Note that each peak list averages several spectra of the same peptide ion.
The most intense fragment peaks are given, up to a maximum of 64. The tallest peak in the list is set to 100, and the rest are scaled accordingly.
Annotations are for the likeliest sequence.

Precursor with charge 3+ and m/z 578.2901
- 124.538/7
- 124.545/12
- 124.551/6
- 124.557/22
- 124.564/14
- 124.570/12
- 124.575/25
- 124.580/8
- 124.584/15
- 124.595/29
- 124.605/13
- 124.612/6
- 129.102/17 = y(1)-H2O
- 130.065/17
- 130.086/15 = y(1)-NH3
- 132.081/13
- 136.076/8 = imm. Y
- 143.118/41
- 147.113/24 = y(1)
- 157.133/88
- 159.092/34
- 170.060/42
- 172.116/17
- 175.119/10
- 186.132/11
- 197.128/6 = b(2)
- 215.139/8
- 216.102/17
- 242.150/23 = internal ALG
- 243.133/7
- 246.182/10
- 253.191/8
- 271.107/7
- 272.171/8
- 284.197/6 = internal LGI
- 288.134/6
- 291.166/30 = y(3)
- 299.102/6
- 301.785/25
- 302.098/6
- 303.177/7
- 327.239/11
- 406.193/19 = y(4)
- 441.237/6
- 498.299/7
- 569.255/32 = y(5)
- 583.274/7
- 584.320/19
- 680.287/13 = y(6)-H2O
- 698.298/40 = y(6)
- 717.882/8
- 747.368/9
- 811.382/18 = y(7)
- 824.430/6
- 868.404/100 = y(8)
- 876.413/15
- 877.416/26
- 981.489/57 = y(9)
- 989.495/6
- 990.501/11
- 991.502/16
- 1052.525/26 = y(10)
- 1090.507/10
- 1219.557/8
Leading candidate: PVY(+79.97)KIALGIEYDGSK (confidence 0.99)
Modifications: phosphorylation on Y3; Explained intensity: 38%; Backbone bonds with an ion: 10 of 14; Source protein: tRNA pseudouridine synthase A (truA, P07649); Location: 8-22; Organism: Escherichia coli; Order not shown by the fragments: P1-V2, Y3-I5, G13-S14

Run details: Organism of origin: Escherichia coli. Peptides were fragmented with HCD.